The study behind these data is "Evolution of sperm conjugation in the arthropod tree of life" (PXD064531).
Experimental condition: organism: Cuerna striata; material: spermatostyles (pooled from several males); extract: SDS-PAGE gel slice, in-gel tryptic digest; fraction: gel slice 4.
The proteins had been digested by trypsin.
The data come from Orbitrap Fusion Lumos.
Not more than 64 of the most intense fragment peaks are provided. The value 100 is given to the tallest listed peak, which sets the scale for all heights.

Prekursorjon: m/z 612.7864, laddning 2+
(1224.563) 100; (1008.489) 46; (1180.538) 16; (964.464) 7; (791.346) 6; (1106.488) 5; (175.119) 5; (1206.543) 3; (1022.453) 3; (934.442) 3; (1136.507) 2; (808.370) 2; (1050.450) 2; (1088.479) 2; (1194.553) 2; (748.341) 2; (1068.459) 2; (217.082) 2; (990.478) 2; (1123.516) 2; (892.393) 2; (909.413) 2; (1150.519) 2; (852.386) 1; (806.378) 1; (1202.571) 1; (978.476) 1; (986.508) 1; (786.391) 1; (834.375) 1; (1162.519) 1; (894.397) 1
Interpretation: unknown